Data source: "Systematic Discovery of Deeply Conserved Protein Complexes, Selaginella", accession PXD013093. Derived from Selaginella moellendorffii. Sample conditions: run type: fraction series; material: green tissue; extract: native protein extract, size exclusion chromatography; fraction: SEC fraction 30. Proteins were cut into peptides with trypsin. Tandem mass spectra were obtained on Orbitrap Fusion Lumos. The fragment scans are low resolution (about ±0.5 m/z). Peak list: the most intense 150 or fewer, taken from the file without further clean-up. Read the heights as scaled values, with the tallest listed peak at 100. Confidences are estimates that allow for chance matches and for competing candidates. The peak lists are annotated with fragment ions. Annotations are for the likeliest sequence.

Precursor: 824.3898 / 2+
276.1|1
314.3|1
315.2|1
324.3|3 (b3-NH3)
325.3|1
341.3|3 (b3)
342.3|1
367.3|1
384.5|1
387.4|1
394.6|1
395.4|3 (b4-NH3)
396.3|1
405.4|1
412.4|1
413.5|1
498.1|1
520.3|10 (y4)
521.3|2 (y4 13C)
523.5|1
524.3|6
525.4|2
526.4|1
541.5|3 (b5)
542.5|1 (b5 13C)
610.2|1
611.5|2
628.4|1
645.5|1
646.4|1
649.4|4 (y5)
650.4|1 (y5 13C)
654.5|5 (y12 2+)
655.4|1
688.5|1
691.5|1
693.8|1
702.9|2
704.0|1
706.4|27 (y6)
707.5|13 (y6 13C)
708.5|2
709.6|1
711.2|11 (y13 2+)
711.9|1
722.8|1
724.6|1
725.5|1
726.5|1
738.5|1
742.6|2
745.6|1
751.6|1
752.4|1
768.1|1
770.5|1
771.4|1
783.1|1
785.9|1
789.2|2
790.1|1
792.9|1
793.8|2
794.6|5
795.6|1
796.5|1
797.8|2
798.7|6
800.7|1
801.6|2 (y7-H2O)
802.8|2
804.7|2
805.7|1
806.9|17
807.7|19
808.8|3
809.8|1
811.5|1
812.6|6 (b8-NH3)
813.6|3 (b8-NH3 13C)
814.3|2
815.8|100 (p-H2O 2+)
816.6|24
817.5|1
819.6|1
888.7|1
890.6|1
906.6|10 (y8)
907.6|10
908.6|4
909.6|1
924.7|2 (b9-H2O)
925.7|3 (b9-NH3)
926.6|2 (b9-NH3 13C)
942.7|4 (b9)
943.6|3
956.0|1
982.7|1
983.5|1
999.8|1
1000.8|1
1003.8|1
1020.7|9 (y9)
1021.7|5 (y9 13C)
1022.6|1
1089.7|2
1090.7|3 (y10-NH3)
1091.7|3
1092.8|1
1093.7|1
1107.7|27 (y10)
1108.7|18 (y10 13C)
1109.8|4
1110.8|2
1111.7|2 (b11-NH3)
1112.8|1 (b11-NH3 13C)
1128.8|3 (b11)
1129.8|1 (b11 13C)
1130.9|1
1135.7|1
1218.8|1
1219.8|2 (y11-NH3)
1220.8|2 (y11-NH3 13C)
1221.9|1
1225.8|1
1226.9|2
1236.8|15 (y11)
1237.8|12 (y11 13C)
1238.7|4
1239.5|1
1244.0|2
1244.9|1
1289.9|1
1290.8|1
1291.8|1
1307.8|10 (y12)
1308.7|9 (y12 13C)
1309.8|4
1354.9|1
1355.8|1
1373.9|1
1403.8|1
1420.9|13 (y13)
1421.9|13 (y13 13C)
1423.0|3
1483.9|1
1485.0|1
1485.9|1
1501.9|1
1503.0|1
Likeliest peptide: QVLAESNSLGEDEEK 0.99
Elemental formula: C67H110N18O30
Monoisotopic mass: 1646.7635 Da
Precursor mass error: +0.9 ppm
Share of listed intensity explained: 62%
Bond coverage: 9 of 14
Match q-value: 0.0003
Precursor neutral mass: 1646.765 Da
Order not shown by the fragments: Q1-V2, S8-L9, D12-K15